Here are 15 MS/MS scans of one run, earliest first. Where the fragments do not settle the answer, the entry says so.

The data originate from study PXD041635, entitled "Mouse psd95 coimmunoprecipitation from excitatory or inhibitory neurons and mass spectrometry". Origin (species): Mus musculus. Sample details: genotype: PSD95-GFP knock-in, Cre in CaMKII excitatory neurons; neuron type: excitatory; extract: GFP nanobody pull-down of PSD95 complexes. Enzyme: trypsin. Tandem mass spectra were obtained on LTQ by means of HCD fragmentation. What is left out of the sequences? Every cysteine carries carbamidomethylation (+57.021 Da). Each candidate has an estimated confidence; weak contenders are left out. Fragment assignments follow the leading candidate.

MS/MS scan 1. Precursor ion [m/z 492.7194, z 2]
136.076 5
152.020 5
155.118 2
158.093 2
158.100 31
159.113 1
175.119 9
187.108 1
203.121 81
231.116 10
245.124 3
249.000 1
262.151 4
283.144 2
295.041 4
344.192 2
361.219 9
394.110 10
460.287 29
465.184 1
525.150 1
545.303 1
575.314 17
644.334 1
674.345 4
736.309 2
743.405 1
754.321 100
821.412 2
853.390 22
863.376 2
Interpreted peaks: 175.119 = y1+ +R | 754.321 = y6+ | 853.390 = y7+ +V | 231.116 = b2+ +MV | 465.184 = b4+ +SM[Oxidation] | 158.093 = y1-NH3+ | 736.309 = y6-H2O+ | 203.121 = a2+ | 159.113 = int VS-CO | 187.108 = int VS
ID: MVSM[Oxidation]VMDR (moderate, 70%) / anything else (very weak, 30%)

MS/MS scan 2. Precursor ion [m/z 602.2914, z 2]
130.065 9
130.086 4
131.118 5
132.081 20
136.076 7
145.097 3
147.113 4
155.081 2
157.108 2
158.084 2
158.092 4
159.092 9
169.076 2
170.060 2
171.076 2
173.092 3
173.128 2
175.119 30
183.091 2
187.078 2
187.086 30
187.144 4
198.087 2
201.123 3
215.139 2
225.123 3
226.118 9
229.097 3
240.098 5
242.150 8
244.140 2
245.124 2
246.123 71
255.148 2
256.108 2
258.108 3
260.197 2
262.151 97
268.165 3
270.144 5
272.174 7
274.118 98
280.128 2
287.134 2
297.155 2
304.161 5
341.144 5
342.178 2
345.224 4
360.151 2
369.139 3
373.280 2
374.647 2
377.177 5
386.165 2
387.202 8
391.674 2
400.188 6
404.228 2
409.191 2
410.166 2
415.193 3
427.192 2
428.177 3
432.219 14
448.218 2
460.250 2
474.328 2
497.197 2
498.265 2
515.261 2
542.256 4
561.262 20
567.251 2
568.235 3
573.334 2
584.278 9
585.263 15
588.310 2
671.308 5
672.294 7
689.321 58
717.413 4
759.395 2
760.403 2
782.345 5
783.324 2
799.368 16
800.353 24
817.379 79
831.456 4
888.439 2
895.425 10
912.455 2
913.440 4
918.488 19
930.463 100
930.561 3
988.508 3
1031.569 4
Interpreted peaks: 175.119 = y1+ +R | 304.161 = y2+ +E | 432.219 = y3+ +Q | 561.262 = y4+ +E | 689.321 = y5+ +Q | 817.379 = y6+ +Q | 409.191 = y6++ | 930.463 = y7+ +L | 274.118 = b2+ +SW | 387.202 = b3+ +L | 515.261 = b4+ +Q | 157.108 = y1-H2O+ | 158.092 = y1-NH3+ | 287.134 = y2-NH3+ | 415.193 = y3-NH3+ | 671.308 = y5-H2O+ | 672.294 = y5-NH3+ | 799.368 = y6-H2O+ | 800.353 = y6-NH3+ | 400.188 = y6-H2O++ | 912.455 = y7-H2O+ | 913.440 = y7-NH3+ | 256.108 = b2-H2O+ | 246.123 = a2+ | 240.098 = int QE-H2O | 242.150 = int LQ | 258.108 = int QE | 386.165 = int QQE | 159.092 = imm. W
ID: SWLQQEQER (very strong, 99%)
Taxon: Mus musculus

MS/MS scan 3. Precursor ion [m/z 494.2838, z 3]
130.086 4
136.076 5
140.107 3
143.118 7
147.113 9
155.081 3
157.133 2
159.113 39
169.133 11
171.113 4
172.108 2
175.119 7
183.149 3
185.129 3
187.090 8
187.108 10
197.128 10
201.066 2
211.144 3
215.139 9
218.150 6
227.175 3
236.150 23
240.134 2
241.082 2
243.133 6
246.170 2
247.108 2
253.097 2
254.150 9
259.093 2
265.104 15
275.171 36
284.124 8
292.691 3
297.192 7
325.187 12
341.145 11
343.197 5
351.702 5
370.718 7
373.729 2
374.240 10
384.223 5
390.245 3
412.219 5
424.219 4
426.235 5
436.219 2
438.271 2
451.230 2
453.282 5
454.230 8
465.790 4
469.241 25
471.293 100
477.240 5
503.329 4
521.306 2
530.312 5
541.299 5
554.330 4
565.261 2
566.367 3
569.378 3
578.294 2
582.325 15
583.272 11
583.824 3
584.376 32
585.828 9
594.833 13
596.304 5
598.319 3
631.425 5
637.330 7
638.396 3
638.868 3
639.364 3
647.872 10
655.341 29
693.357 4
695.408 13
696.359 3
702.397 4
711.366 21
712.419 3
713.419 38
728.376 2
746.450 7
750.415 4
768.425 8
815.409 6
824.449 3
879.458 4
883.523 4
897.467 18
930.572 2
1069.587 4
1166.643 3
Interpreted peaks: 147.113 = y1+ +K | 218.150 = y2+ +A | 275.171 = y3+ +G | 374.240 = y4+ +V | 471.293 = y5+ +P | 236.150 = y5++ | 584.376 = y6+ +L | 292.691 = y6++ | 713.419 = y7+ +E | 883.523 = y9+ +GL | 1069.587 = y11+ +GE | 1166.643 = y12+ +P | 583.824 = y12++ | 647.872 = y13++ +K | 187.108 = b2+ +SV | 598.319 = b6+ | 655.341 = b7+ +G | 768.425 = b8+ +L | 897.467 = b9+ +E | 130.086 = y1-NH3+ | 695.408 = y7-H2O+ | 638.868 = y13-H2O++ | 639.364 = y13-NH3++ | 297.192 = b3-H2O+ | 637.330 = b7-H2O+ | 750.415 = b8-H2O+ | 879.458 = b9-H2O+ | 594.833 = b12-H2O++ | 159.113 = a2+ | 143.118 = int GL-CO | 155.081 = int PG | 169.133 = int PV-CO | 171.113 = int GL | 183.149 = int LP-CO | 197.128 = int PV | 211.144 = int LP | 215.139 = int LE-CO | 243.133 = int LE | 254.150 = int PVG | 284.124 = int PGE | 325.187 = int PVGA | 341.145 = int PGEG | 412.219 = int KPGE | 454.230 = int PGEGL | 583.272 = int PGEGLE
ID: SVKPGEGLELPVGAK (very strong, 99%)
Taxon: Mus musculus

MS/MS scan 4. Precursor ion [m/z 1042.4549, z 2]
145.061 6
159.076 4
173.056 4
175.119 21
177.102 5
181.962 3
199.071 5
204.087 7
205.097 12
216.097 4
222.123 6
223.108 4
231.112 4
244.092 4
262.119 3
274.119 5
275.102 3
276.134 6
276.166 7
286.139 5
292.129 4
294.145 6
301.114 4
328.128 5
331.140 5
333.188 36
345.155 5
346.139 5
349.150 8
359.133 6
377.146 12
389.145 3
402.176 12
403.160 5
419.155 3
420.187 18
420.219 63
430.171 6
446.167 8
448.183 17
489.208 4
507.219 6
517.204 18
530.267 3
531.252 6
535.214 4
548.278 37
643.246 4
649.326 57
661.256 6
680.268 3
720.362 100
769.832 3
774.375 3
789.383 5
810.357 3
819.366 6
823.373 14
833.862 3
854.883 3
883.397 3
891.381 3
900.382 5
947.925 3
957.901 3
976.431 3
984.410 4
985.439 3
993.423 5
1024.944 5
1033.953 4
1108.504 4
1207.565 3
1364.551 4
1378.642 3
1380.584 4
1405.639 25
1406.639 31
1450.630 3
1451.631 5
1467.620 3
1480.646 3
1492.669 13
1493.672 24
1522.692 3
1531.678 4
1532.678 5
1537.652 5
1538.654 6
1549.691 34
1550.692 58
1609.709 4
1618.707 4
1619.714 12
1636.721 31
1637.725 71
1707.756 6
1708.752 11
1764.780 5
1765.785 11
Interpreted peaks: -
ID: no peptide assigned

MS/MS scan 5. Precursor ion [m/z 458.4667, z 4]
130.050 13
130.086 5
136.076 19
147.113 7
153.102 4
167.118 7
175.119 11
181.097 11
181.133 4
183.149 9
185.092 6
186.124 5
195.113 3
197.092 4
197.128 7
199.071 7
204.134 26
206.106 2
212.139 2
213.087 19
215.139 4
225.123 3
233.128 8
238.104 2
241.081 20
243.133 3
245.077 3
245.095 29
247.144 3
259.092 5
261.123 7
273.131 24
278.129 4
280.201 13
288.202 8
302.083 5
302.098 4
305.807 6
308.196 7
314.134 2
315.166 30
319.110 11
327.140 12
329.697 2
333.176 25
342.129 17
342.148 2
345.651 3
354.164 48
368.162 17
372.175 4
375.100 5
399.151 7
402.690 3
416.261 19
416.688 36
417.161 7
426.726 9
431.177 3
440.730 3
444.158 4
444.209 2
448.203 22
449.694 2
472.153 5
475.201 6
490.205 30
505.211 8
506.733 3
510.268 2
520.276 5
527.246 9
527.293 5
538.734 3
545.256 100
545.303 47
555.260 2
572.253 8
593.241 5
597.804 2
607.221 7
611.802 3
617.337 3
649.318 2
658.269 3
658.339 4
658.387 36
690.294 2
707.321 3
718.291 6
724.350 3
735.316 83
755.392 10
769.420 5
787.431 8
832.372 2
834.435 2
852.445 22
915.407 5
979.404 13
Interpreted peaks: -
ID: none found

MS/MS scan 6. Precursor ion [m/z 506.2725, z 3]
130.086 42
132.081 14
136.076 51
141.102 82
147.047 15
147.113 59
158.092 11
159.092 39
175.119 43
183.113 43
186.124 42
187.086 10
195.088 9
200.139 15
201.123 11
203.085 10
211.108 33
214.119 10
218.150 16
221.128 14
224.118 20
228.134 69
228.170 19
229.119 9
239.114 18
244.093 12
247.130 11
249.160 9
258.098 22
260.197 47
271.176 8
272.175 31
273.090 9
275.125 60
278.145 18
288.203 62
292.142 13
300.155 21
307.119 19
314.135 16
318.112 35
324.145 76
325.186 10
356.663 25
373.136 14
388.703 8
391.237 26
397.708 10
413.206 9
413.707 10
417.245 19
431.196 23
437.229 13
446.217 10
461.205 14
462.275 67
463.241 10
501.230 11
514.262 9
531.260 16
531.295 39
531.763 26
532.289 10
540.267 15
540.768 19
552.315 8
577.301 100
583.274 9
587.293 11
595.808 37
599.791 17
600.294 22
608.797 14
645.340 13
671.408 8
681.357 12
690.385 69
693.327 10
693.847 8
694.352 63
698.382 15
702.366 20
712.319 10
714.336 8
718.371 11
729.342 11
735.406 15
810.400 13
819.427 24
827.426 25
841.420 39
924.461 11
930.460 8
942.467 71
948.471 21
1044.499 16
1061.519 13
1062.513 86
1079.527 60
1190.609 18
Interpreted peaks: 147.113 = y1+ +K | 577.301 = y5+ | 690.385 = y6+ +L | 819.427 = y7+ +E | 948.471 = y8+ +E | 1062.513 = y9+ +N | 531.763 = y9++ | 1190.609 = y10+ +K | 595.808 = y10++ | 645.340 = y11++ +V | 702.366 = y12++ +N | 228.134 = b2+ +IN | 698.382 = b6+ | 827.426 = b7+ +E | 130.086 = y1-NH3+ | 228.170 = y2-H2O+ | 930.460 = y8-H2O+ | 1044.499 = y9-H2O+ | 587.293 = y10-NH3++ | 693.847 = y12-NH3++ | 211.108 = b2-NH3+ | 552.315 = b5-NH3+ | 681.357 = b6-NH3+ | 810.400 = b7-NH3+ | 200.139 = a2+ | 373.136 = int NEE | 431.196 = int EAMV | 501.230 = int KNEE
ID: INVKNEELEAMVK (very strong, 99%)
Taxon: Mus musculus

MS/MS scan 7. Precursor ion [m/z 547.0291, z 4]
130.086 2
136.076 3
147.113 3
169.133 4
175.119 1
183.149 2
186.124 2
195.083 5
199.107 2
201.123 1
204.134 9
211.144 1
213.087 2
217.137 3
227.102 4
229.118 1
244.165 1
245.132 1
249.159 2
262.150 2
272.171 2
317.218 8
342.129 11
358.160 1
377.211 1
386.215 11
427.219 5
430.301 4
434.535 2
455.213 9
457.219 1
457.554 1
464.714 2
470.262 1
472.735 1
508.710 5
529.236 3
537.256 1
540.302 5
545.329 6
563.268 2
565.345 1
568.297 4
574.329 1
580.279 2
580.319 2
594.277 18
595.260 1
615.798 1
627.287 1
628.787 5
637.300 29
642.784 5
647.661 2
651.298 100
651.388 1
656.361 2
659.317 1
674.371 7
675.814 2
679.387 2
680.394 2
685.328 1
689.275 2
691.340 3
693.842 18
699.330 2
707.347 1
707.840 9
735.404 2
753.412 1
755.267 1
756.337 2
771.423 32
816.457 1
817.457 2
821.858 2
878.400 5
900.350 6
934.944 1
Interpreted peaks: 147.113 = y1+ +K | 204.134 = y2+ +G | 317.218 = y3+ +L | 430.301 = y4+ +I | 545.329 = y5+ +D | 674.371 = y6+ +E | 771.423 = y7+ +P | 386.215 = y7++ | 647.661 = y16+++ | 691.340 = y17+++ +M | 245.132 = b2+ +LM | 659.317 = b5+ +ERE | 472.735 = b7++ +ER | 537.256 = b8++ +E | 594.277 = b9++ +N | 651.298 = b10++ +N | 434.535 = b10+++ | 707.840 = b11++ +L | 878.400 = b14++ +PED | 934.944 = b15++ +I | 130.086 = y1-NH3+ | 186.124 = y2-H2O+ | 656.361 = y6-H2O+ | 753.412 = y7-H2O+ | 377.211 = y7-H2O++ | 642.784 = b10-NH3++ | 699.330 = b11-NH3++ | 217.137 = a2+ | 183.149 = int LP-CO | 199.107 = int PE-CO | 201.123 = int DI-CO | 211.144 = int LP | 227.102 = int PE | 229.118 = int DI | 342.129 = int PED | 358.160 = int EDI | 455.213 = int LPED | 529.236 = int EREN | 568.297 = int PEDIL
ID: LMEREERENNLPEDILGK (very strong, 99%)
Taxon: Mus musculus

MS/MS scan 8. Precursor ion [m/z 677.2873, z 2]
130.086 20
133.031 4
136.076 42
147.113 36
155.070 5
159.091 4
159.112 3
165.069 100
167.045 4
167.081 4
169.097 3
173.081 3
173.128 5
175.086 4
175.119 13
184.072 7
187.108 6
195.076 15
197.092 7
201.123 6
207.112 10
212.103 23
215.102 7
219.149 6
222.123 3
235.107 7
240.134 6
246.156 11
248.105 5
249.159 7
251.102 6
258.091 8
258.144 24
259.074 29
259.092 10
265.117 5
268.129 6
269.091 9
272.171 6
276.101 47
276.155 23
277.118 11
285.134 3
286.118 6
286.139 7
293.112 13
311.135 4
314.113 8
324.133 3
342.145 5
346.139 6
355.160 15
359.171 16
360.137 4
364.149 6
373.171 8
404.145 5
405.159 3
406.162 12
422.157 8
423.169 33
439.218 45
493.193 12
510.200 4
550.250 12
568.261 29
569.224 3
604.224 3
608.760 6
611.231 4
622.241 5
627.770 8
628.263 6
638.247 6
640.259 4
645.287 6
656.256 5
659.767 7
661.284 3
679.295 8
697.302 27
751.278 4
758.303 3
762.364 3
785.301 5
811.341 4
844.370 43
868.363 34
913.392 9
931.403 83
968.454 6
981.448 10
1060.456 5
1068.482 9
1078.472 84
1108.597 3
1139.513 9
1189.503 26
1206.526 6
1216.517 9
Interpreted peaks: 147.113 = y1+ +K | 276.155 = y2+ +E | 439.218 = y3+ +Y | 568.261 = y4+ +E | 697.302 = y5+ +E | 844.370 = y6+ +F | 931.403 = y7+ +S | 1078.472 = y8+ +F | 1206.526 = y9+ +Q | 276.101 = b2+ +M[Oxidation]Q | 423.169 = b3+ +F | 510.200 = b4+ +S | 130.086 = y1-NH3+ | 258.144 = y2-H2O+ | 550.250 = y4-H2O+ | 679.295 = y5-H2O+ | 913.392 = y7-H2O+ | 1060.456 = y8-H2O+ | 1189.503 = y9-NH3+ | 212.103 = b2-CH4SO+ | 258.091 = b2-H2O+ | 259.074 = b2-NH3+ | 359.171 = b3-CH4SO+ | 405.159 = b3-H2O+ | 248.105 = a2+ | 645.287 = parent-CH4SO++ | 207.112 = int FS-CO | 235.107 = int FS | 259.092 = int EE | 265.117 = int EY-CO | 277.118 = int FE | 293.112 = int EY | 346.139 = int SFE-H2O | 364.149 = int SFE | 404.145 = int EEY-H2O | 406.162 = int FEE | 422.157 = int EEY | 493.193 = int SFEE | 569.224 = int FEEY | 136.076 = imm. Y
ID: M[Oxidation]QFSFEEYEK (very strong, 99%)
Taxon: Mus musculus

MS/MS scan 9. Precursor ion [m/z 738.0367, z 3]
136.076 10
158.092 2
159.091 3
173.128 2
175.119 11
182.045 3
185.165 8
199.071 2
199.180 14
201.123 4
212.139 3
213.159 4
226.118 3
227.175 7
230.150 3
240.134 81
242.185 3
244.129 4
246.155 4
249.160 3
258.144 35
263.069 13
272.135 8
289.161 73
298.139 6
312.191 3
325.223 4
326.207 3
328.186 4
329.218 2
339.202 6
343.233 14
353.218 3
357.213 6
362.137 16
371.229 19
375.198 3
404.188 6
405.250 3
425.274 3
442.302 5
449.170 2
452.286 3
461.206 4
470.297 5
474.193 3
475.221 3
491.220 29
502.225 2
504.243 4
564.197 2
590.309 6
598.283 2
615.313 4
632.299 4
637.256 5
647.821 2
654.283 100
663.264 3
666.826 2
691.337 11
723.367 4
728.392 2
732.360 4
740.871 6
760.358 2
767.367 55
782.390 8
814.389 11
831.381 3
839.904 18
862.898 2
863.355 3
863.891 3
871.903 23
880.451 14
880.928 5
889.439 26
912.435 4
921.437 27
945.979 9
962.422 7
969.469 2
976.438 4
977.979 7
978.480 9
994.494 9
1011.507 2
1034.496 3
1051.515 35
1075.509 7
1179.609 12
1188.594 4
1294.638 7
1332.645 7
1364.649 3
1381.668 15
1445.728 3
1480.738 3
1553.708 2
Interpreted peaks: 175.119 = y1+ +R | 289.161 = y2+ +N | 404.188 = y3+ +D | 491.220 = y4+ +S | 654.283 = y5+ +Y | 767.367 = y6+ +I | 880.451 = y7+ +L | 994.494 = y8+ +N | 1051.515 = y9+ +G | 1179.609 = y10+ +K | 590.309 = y10++ | 1294.638 = y11+ +D | 647.821 = y11++ | 1381.668 = y12+ +S | 691.337 = y12++ | 1480.738 = y13+ +V | 740.871 = y13++ | 814.389 = y14++ +M[Oxidation] | 871.903 = y15++ +D | 921.437 = y16++ +V | 977.979 = y17++ +I | 258.144 = b3+ +GSL | 371.229 = b4+ +I | 470.297 = b5+ +V | 732.360 = b7+ +DM[Oxidation] | 1332.645 = b13+ | 666.826 = b13++ | 1445.728 = b14+ +L | 723.367 = b14++ | 158.092 = y1-NH3+ | 272.135 = y2-NH3+ | 474.193 = y4-NH3+ | 637.256 = y5-NH3+ | 1034.496 = y9-NH3+ | 1364.649 = y12-NH3+ | 782.390 = y14-CH4SO++ | 839.904 = y15-CH4SO++ | 862.898 = y15-H2O++ | 889.439 = y16-CH4SO++ | 912.435 = y16-H2O++ | 945.979 = y17-CH4SO++ | 969.469 = y17-NH3++ | 240.134 = b3-H2O+ | 353.218 = b4-H2O+ | 452.286 = b5-H2O+ | 230.150 = a3+ | 343.233 = a4+ | 442.302 = a5+ | 173.128 = int SL-CO | 185.165 = int IV-CO | 199.180 = int LI-CO | 201.123 = int SL | 213.159 = int IV | 227.175 = int LI | 244.129 = int DK | 263.069 = int DM[Oxidation] | 328.186 = int IVD | 362.137 = int VDM[Oxidation] | 449.170 = int DM[Oxidation]VS | 461.206 = int VDM[Oxidation]V | 475.221 = int IVDM[Oxidation] | 136.076 = imm. Y | 978.480 = y17++ iso1
ID: GSLIVDM[Oxidation]VSDKGNLIYSDNR (very strong, 99%)
Taxon: Mus musculus

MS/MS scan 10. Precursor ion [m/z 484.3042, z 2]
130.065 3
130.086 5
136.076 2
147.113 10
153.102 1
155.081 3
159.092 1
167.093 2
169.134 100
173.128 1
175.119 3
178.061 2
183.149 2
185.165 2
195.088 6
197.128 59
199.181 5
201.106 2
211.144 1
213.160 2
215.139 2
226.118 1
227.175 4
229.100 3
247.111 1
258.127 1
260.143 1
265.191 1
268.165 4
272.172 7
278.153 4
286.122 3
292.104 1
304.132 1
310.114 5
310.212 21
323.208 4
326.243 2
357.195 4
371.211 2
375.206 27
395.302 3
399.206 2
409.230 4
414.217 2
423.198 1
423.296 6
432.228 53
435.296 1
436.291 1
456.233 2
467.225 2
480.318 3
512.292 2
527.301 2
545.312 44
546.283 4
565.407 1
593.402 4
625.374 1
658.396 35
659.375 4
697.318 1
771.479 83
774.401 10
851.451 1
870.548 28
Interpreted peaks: -
ID: unassigned

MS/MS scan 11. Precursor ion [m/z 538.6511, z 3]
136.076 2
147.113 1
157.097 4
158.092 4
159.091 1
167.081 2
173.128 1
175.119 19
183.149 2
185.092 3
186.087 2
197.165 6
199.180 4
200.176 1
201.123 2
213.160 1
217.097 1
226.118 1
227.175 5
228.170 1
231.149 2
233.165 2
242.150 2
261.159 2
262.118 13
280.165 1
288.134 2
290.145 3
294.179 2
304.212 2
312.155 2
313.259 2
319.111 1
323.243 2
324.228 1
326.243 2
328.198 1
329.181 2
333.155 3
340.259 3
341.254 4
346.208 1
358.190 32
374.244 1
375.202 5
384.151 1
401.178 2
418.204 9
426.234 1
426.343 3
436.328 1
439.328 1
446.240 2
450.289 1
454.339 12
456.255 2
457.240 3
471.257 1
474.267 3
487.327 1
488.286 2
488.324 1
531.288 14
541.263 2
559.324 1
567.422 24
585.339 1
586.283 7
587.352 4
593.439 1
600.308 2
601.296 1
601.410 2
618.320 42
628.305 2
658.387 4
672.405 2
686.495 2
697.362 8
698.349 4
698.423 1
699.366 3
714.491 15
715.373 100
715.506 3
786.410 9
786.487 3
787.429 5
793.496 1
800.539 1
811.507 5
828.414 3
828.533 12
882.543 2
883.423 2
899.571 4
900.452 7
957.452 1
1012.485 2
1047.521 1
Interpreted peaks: 175.119 = y1+ +R | 290.145 = y2+ +D | 418.204 = y3+ +Q | 531.288 = y4+ +L | 618.320 = y5+ +S | 715.373 = y6+ +P | 358.190 = y6++ | 786.410 = y7+ +A | 900.452 = y8+ +N | 1047.521 = y9+ +F | 228.170 = b2+ +KV | 341.254 = b3+ +L | 454.339 = b4+ +I | 567.422 = b5+ +I | 714.491 = b6+ +F | 828.533 = b7+ +N | 899.571 = b8+ +A | 450.289 = b8++ | 158.092 = y1-NH3+ | 401.178 = y3-NH3+ | 600.308 = y5-H2O+ | 601.296 = y5-NH3+ | 697.362 = y6-H2O+ | 698.349 = y6-NH3+ | 883.423 = y8-NH3+ | 323.243 = b3-H2O+ | 324.228 = b3-NH3+ | 436.328 = b4-H2O+ | 811.507 = b7-NH3+ | 882.543 = b8-NH3+ | 200.176 = a2+ | 313.259 = a3+ | 426.343 = a4+ | 686.495 = a6+ | 800.539 = a7+ | 157.097 = int PS-CO | 167.081 = int PS-H2O | 173.128 = int SL-CO | 185.092 = int PS | 186.087 = int NA | 199.180 = int LI-CO | 201.123 = int SL | 213.160 = int VL | 227.175 = int LI | 233.165 = int IF-CO | 242.150 = int LQ | 261.159 = int IF | 262.118 = int FN | 326.243 = int VLI | 329.181 = int SLQ | 333.155 = int FNA | 340.259 = int LII | 374.244 = int IIF | 375.202 = int IFN | 426.234 = int PSLQ | 439.328 = int VLII | 446.240 = int IFNA | 487.327 = int LIIF | 488.286 = int IIFN | 541.263 = int PSLQD
ID: KVLIIFNAPSLQDR (very strong, 99%)
Taxon: Mus musculus

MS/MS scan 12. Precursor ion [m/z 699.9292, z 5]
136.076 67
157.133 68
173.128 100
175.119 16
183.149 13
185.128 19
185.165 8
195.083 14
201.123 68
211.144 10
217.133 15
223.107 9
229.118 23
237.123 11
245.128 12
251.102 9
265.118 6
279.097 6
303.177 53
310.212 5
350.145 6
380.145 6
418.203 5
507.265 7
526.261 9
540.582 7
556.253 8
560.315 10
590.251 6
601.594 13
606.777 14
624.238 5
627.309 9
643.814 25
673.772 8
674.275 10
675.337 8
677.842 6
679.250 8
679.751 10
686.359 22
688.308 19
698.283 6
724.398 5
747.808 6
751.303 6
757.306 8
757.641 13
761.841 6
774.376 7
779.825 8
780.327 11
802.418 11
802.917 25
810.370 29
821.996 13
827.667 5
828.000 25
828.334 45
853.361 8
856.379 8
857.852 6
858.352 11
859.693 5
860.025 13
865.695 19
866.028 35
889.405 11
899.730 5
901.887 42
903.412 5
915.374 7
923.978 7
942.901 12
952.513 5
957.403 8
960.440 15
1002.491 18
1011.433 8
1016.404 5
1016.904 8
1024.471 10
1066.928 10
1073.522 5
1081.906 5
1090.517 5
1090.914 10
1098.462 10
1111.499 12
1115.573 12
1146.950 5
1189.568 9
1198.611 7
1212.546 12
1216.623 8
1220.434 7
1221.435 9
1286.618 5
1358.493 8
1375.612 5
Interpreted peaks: -
ID: unidentified

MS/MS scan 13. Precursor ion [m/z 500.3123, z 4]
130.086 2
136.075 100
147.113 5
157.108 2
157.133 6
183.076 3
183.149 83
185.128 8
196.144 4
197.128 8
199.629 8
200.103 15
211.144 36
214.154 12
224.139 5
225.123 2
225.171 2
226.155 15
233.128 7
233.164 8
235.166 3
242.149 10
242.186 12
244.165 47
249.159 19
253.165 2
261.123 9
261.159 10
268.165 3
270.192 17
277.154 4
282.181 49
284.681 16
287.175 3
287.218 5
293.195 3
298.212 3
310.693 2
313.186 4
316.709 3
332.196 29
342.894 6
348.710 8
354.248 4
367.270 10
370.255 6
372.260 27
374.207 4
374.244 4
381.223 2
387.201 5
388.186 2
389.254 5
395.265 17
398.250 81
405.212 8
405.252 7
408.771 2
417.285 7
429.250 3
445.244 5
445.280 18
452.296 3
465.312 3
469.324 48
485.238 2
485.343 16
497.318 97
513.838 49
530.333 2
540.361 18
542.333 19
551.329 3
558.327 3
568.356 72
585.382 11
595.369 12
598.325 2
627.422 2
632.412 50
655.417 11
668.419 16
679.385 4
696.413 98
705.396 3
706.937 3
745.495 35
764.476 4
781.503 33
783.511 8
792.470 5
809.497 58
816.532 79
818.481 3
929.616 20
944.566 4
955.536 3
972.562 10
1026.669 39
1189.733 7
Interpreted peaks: 147.113 = y1+ +K | 244.165 = y2+ +P | 372.260 = y3+ +K | 485.343 = y4+ +I | 632.412 = y5+ +F | 316.709 = y5++ | 745.495 = y6+ +I | 816.532 = y7+ +A | 408.771 = y7++ | 929.616 = y8+ +I | 465.312 = y8++ | 1026.669 = y9+ +P | 513.838 = y9++ | 342.894 = y9+++ | 1189.733 = y10+ +Y | 595.369 = y10++ | 270.192 = b2+ +RL | 398.250 = b3+ +Q | 199.629 = b3++ | 497.318 = b4+ +V | 249.159 = b4++ | 568.356 = b5+ +A | 284.681 = b5++ | 696.413 = b6+ +Q | 348.710 = b6++ | 809.497 = b7+ +L | 405.252 = b7++ | 972.562 = b8+ +Y | 130.086 = y1-NH3+ | 226.155 = y2-H2O+ | 354.248 = y3-H2O+ | 253.165 = b2-NH3+ | 381.223 = b3-NH3+ | 551.329 = b5-NH3+ | 679.385 = b6-NH3+ | 792.470 = b7-NH3+ | 955.536 = b8-NH3+ | 370.255 = a3+ | 469.324 = a4+ | 540.361 = a5+ | 668.419 = a6+ | 781.503 = a7+ | 944.566 = a8+ | 157.133 = int IA-CO | 183.149 = int PI-CO | 185.128 = int IA | 200.103 = int AQ | 211.144 = int PI | 214.154 = int LQ-CO | 233.128 = int YP-CO | 233.164 = int IF-CO | 242.149 = int LQ | 242.186 = int IK | 261.123 = int YP | 261.159 = int IF | 277.154 = int LY | 282.181 = int PIA | 298.212 = int IAI | 313.186 = int AQL | 332.196 = int AIF | 374.207 = int LYP | 374.244 = int IFI | 389.254 = int FIK | 395.265 = int PIAI | 405.212 = int QLY | 445.244 = int YPIA | 445.280 = int IAIF | 542.333 = int PIAIF | 655.417 = int PIAIFI | 136.075 = imm. Y
ID: RLQVAQLYPIAIFIKPK (very strong, 99%)
Taxon: Mus musculus

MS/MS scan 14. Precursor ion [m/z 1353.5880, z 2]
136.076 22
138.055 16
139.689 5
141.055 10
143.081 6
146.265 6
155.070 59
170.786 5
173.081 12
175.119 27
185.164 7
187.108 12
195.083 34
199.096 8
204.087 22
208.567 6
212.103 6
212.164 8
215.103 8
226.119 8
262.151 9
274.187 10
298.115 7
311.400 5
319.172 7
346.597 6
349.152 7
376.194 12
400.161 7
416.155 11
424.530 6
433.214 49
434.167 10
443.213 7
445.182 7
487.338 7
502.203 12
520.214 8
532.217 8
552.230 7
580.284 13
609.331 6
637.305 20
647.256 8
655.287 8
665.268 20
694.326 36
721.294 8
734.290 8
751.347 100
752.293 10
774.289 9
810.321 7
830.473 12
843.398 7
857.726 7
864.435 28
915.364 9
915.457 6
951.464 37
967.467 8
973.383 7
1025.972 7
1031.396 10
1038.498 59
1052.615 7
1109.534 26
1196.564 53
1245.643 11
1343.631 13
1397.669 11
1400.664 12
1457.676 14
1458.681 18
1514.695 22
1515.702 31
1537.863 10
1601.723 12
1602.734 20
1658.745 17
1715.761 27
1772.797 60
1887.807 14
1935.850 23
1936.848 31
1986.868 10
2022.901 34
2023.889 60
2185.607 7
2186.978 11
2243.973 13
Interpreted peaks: -
ID: unknown

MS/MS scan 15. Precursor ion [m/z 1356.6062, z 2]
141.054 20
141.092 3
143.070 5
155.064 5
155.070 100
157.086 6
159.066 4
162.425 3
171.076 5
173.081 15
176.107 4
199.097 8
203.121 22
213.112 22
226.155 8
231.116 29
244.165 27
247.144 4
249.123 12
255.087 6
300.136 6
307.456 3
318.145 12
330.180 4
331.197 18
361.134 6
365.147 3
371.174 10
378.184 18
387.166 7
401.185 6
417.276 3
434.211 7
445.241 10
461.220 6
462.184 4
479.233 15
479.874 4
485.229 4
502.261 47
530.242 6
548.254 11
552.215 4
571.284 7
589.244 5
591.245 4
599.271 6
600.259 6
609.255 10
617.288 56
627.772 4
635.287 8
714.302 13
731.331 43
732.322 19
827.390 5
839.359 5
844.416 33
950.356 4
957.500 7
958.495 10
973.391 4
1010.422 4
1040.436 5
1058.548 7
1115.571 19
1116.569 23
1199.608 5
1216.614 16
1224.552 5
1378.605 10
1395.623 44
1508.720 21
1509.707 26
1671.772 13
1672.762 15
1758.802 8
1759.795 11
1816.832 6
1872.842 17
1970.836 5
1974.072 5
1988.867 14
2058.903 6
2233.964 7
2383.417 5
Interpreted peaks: -
ID: not identified